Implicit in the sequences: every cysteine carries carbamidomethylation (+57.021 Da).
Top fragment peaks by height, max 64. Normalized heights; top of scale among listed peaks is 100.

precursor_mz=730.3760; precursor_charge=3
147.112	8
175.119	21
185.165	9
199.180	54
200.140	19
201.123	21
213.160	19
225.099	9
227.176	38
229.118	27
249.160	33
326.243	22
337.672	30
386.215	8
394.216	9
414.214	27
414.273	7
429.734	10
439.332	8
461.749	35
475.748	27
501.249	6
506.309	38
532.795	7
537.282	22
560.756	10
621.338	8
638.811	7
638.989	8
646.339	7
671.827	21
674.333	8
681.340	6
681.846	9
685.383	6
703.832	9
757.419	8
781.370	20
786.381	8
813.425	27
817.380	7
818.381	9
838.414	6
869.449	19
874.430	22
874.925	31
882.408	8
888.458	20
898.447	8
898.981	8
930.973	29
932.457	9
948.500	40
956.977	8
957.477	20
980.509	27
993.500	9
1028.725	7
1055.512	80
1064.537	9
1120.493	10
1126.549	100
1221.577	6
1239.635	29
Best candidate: YIHSVGVGHLAGETFDAIFR
Est. probability: 0.99
Formula: C101H149N27O28 | Matched intensity: 39% | Precursor neutral mass: 2188.106 Da | Order taken from the database: Y1-I2, V5-G8, G12-E13, T14-F15, A17-F19
Explained peaks:
1126.549,y10
1055.512,y9
506.309,y4
249.160,a2
1239.635,y11
475.748,b9++
414.214,b3
813.425,b8
175.119,y1
888.458,y17++
869.449,y7
932.457,b9-H2O
956.977,y18++
621.338,y5
386.215,a3
501.249,b4

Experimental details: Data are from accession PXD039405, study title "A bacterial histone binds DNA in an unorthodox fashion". Experimental condition: organism: Bdellovibrio bacteriovorus; material: cells; extract: whole cell extract; method: Q Exactive, HCD, 120 min gradient. The peptides come from proteins digested with trypsin. Fragmentation mode: HCD.